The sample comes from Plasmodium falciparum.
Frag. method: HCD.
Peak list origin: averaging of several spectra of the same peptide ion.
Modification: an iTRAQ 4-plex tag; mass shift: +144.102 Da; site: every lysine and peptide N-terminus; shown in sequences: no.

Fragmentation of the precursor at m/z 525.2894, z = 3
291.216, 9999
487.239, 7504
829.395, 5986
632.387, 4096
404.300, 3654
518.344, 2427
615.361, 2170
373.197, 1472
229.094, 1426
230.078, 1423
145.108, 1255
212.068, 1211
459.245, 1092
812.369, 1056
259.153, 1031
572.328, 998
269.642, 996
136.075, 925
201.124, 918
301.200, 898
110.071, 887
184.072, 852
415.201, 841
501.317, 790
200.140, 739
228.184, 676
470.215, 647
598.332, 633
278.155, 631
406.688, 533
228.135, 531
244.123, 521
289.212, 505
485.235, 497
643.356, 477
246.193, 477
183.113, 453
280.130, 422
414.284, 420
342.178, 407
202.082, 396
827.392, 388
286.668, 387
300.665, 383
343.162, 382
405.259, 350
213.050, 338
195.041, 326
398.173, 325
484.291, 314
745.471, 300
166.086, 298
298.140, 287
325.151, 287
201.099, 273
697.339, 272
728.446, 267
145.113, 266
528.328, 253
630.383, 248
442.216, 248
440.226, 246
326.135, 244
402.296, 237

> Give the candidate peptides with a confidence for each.
NNNINDINNIK - very high, 99%

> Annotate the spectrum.
291.216 -> y1 | 487.239 -> b3 | 829.395 -> b6 | 632.387 -> y4 | 404.300 -> y2 | 518.344 -> y3 | 615.361 -> y4-NH3 | 373.197 -> b2 | 229.094 -> int NN | 230.078 -> int ND | 145.108 -> cleaved tag | 459.245 -> a3 | 812.369 -> b6-NH3 | 259.153 -> b1 | 501.317 -> y3-NH3 | 200.140 -> int NI-CO | 470.215 -> b3-NH3 | 228.135 -> int NI | 342.178 -> int NNI | 202.082 -> int ND-CO | 343.162 -> int IND | 745.471 -> y5 | 201.099 -> int NN-CO | 697.339 -> b5-NH3 | 728.446 -> y5-NH3

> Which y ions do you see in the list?
y1, y2, y3, y4 and y5.

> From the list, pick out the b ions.
b1, b2, b3 and b6.

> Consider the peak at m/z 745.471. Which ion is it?
The peak at m/z 745.471 is y5: the last 5 residues (INNIK), charge 1+.

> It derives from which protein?
Metacaspase-2 (MCA2, Q8IL84), residues 1414 to 1424.